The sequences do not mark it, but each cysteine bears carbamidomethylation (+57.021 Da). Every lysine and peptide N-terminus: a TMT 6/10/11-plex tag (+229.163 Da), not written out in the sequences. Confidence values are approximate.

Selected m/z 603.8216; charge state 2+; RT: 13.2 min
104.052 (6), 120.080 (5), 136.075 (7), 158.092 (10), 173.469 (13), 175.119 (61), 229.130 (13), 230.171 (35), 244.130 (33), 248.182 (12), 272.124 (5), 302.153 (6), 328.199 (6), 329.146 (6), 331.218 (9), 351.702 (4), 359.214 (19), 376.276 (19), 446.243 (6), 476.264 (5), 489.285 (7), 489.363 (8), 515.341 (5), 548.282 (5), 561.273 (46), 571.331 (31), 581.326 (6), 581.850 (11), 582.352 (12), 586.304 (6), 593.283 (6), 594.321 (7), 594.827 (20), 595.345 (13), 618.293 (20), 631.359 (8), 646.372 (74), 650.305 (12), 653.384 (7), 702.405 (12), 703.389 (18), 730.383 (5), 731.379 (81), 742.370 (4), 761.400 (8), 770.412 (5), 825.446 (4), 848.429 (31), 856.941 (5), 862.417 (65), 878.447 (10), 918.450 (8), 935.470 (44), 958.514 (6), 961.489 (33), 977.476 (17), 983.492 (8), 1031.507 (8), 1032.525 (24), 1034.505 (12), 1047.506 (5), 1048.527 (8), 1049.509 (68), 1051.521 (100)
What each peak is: 175.119 y1, 476.264 y4, 646.372 y6, 761.400 y7, 848.429 y8, 359.214 b1, 446.243 b2, 561.273 b3, 618.293 b4, 731.379 b5, 862.417 b6, 961.489 b7, 1032.525 b8, 158.092 y1-NH3, 229.130 y2-NH3, 328.199 y3-NH3, 331.218 a1, 703.389 a5, 302.153 internal GIM, 104.052 Imm-M, 230.171 cleaved tag
Proposed sequence: ESDGIMVAR (prob. 99%)
PTMs: only the fixed ones
Elemental formula: C47[13C]4H88N13[15N]O17S
Theoretical neutral mass: 1205.6277 Da
Precursor mass error: +0.8 ppm
Explained intensity: 49%
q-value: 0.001
Order taken from the database: none

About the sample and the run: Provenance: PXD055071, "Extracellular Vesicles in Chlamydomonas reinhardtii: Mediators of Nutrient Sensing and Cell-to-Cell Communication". Sample organism: Chlamydomonas reinhardtii. Experimental condition: material: extracellular vesicles from culture medium. The peptides come from proteins digested with trypsin. Instrument and fragmentation method: Orbitrap Fusion, HCD.